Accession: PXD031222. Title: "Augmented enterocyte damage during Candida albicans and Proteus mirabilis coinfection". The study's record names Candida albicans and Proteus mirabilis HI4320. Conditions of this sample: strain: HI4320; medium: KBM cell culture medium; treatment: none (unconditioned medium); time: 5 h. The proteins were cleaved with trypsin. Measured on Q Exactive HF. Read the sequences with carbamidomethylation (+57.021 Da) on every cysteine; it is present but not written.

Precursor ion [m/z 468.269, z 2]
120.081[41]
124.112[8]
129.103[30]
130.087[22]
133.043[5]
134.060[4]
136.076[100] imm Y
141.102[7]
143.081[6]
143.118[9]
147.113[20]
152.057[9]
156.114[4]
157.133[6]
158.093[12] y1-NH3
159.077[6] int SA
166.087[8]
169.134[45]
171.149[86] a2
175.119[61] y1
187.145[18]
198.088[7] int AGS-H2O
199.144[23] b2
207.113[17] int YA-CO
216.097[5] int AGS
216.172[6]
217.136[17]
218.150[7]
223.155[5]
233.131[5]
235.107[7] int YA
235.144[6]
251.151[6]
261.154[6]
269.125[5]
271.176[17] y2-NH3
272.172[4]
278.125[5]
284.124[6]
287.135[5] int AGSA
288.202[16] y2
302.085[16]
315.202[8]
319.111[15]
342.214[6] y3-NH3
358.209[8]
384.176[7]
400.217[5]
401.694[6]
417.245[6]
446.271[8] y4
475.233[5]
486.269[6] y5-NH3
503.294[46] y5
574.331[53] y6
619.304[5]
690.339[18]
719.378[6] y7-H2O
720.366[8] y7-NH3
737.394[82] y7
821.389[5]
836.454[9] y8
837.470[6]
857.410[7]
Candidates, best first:
- VVYAGSALR	99%
Chemical formula: C42H70N12O12
Theoretical neutral mass: 934.5236 Da
Share of listed intensity explained: 57%
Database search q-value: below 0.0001
Organism: Proteus mirabilis
Precursor neutral mass: 934.523 Da
Order taken from the database: S6-A7